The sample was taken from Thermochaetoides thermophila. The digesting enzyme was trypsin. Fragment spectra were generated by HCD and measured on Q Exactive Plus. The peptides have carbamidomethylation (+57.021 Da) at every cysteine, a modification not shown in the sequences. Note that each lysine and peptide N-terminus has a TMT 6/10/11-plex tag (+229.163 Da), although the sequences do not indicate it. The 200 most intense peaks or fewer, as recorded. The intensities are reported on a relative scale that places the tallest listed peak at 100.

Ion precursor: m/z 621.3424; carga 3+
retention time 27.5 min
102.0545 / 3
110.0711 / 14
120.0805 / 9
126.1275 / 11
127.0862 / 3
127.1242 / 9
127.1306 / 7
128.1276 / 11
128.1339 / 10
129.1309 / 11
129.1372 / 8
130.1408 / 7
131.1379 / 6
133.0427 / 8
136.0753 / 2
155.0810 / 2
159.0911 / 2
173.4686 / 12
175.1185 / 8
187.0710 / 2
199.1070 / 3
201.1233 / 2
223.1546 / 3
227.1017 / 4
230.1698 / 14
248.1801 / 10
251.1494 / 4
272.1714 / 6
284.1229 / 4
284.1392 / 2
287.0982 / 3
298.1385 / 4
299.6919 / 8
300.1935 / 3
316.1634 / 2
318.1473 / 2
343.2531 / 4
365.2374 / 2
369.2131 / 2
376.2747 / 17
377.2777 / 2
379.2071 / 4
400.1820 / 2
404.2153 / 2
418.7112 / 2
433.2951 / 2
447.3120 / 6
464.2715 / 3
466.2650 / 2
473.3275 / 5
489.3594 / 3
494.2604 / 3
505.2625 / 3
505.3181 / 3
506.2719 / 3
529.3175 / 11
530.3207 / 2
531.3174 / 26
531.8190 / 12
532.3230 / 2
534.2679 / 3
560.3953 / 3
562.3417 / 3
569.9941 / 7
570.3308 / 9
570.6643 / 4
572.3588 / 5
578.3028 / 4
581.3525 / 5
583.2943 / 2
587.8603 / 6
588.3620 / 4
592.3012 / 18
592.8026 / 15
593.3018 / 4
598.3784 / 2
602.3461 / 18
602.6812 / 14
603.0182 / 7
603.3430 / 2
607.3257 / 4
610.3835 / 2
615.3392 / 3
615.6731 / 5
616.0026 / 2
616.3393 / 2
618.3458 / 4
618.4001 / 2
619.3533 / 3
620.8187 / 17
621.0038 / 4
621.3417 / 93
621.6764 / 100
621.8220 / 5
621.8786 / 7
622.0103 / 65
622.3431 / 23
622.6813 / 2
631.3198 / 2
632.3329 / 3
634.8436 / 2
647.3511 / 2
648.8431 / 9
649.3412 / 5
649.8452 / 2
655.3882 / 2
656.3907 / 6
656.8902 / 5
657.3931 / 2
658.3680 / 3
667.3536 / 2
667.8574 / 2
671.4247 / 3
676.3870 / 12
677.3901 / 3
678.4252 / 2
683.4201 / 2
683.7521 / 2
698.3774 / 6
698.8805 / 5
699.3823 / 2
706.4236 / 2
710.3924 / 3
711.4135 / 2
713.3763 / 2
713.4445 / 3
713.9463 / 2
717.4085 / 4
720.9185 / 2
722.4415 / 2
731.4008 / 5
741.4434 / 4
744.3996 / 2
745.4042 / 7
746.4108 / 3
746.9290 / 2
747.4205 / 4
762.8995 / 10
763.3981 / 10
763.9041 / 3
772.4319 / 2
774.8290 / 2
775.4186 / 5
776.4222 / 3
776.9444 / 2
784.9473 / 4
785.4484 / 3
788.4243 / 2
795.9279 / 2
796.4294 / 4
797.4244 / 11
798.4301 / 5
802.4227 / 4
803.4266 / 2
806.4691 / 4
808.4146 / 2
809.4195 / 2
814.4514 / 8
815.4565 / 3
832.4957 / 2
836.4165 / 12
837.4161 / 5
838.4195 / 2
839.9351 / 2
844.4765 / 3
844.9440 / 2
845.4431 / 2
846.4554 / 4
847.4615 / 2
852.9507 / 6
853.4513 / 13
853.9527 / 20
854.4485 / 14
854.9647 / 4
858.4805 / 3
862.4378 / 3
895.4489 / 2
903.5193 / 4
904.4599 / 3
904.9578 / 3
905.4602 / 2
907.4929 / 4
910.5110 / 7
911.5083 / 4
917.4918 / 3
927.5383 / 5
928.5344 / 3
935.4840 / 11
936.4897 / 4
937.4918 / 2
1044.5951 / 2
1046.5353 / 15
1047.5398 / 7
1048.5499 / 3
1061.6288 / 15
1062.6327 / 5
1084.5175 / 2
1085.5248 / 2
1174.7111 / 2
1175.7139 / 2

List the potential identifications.
  GLEFCVLSEGLRPR | secure

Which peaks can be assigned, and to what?
175.1185 is y1+, 272.1714 is y2+, 598.3784 is y5+, 299.6919 is y5++, 814.4514 is y7+, 927.5383 is y8+, 464.2715 is y8++, 667.3536 is y11++, 788.4243 is y13++, 529.3175 is b3+, 676.3870 is b4+, 836.4165 is b5+, 935.4840 is b6+, 795.9279 is b12++, 581.3525 is y5-NH3+, 710.3924 is y6-NH3+, 797.4244 is y7-NH3+, 910.5110 is y8-NH3+, 907.4929 is a6+, 615.3392 is p-H2O+++, 615.6731 is p-NH3+++, 621.3417 is p+++, 300.1935 is VLS internal, 102.0545 is immonium E, 120.0805 is immonium F, 133.0427 is immonium C(cam), 230.1698 is tag ion, 126.1275 is tag reporter, 127.1242 is tag reporter, 127.1306 is tag reporter, 128.1276 is tag reporter, 128.1339 is tag reporter, 129.1309 is tag reporter, 129.1372 is tag reporter, 130.1408 is tag reporter, 131.1379 is tag reporter, 530.3207 is b3+ 13C, 616.0026 is p-NH3+++ 13C, 616.3393 is p-NH3+++ 13C2, 621.6764 is p+++ 13C, 622.0103 is p+++ 13C2, 622.3431 is p+++ 13C3, 667.8574 is y11++ 13C, 677.3901 is b4+ 13C, 798.4301 is y7-NH3+ 13C, 815.4565 is y7+ 13C, 837.4161 is b5+ 13C, 838.4195 is b5+ 13C2, 911.5083 is y8-NH3+ 13C, 928.5344 is y8+ 13C, 936.4897 is b6+ 13C, 937.4918 is b6+ 13C2